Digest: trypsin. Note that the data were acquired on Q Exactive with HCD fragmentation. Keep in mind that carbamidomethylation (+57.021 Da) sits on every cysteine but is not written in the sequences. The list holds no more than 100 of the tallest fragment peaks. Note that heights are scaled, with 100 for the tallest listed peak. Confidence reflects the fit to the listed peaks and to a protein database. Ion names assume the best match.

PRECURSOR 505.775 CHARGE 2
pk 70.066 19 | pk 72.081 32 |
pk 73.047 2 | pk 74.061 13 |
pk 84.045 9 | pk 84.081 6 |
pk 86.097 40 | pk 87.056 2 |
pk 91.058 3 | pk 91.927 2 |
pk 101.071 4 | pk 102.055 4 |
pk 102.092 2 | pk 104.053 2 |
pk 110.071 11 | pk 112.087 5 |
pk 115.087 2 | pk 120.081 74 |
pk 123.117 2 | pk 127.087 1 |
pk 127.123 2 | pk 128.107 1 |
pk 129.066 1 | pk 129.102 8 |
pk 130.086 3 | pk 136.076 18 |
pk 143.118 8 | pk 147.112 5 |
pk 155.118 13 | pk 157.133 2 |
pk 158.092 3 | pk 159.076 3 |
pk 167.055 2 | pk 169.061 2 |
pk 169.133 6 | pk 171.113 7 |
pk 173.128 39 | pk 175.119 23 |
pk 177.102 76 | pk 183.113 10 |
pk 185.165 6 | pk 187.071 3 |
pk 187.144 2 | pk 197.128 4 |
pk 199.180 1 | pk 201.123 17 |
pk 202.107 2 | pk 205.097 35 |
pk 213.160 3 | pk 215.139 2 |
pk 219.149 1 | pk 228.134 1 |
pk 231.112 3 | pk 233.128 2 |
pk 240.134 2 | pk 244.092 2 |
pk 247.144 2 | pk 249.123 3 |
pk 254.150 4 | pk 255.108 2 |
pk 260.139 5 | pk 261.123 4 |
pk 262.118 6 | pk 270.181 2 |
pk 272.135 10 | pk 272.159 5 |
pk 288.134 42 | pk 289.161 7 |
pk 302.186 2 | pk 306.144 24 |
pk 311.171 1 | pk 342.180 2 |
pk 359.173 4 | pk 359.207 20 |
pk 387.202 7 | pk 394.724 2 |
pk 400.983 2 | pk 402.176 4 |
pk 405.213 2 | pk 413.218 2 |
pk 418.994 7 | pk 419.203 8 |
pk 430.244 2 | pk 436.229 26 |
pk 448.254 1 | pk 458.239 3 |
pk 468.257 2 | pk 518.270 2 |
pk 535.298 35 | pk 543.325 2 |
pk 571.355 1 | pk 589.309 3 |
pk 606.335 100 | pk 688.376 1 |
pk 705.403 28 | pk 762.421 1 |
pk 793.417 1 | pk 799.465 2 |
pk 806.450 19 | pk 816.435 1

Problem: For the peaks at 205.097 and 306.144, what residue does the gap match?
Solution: A residue mass of 101.048, that of threonine (T), matches the observed gap of 101.047.

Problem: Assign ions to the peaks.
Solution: 72.081 (immonium V) | 74.061 (immonium T) | 87.056 (immonium N) | 112.087 (immonium R-NH3) | 120.081 (immonium F) | 143.118 (internal-VA-CO) | 158.092 (y1-NH3) | 171.113 (internal-VA) | 173.128 (internal-TV-CO) | 175.119 (y1) | 177.102 (a2) | 183.113 (internal-TV-H2O) | 201.123 (internal-TV) | 205.097 (b2) | 219.149 (internal-VF-CO) | 231.112 (internal-FT-H2O) | 247.144 (internal-VF) | 249.123 (internal-FT) | 254.150 (internal-TVA-H2O) | 262.118 (internal-FN) | 270.181 (internal-VAV) | 272.135 (y2-NH3) | 272.159 (internal-TVA) | 288.134 (b3-H2O) | 289.161 (y2) | 306.144 (b3) | 387.202 (b4-H2O) | 394.724 (y7-H2O 2+) | 405.213 (b4) | 419.203 (y3-NH3) | 436.229 (y3) | 458.239 (b5-H2O) | 468.257 (y8-H2O 2+) | 518.270 (y4-NH3) | 535.298 (y4) | 589.309 (y5-NH3) | 606.335 (y5) | 688.376 (y6-NH3) | 705.403 (y6) | 806.450 (y7)

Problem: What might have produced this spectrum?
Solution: GFTVAVFNR
Certainty: 99%

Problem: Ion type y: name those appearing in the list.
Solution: y1, y2, y3, y4, y5, y6 and y7.

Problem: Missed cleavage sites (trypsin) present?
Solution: There are none.

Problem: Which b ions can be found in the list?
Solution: b2, b3 and b4.

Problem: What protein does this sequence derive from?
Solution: 6-phosphogluconate dehydrogenase, decarboxylating (gnd, L7VV64, Thermoclostridium stercorarium), residues 26 to 34.